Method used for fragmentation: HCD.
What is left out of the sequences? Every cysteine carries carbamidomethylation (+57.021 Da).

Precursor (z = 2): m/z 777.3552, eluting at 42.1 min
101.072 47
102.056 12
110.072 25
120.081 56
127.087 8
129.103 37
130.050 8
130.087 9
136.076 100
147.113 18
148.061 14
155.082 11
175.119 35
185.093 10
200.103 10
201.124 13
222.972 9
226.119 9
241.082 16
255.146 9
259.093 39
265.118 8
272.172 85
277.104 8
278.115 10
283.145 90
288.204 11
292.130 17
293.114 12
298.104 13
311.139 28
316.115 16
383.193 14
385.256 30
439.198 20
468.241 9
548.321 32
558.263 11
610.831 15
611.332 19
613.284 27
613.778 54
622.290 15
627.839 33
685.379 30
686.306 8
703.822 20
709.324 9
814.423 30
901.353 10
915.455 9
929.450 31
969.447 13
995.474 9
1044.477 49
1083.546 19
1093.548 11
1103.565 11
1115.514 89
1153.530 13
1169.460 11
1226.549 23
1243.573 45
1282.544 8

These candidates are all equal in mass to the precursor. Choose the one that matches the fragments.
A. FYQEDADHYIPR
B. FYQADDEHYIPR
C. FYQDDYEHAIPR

B: FYQADDEHYIPR.

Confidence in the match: confident
Fragment matches:
  175.119 y1+
  272.172 y2+
  385.256 y3+
  548.321 y4+
  685.379 y5+
  814.423 y6+
  929.450 y7+
  1044.477 y8+
  1115.514 y9+
  558.263 y9++
  1243.573 y10+
  622.290 y10++
  703.822 y11++
  311.139 b2+
  439.198 b3+
  1169.460 b9+
  1282.544 b10+
  255.146 y2-NH3+
  1226.549 y10-NH3+
  613.284 y10-H2O++
  613.778 y10-NH3++
  283.145 a2+
  200.103 internal-QA
  292.130 internal-YQ
  101.072 imm. Q
  102.056 imm. E
  110.072 imm. H
  120.081 imm. F
  136.076 imm. Y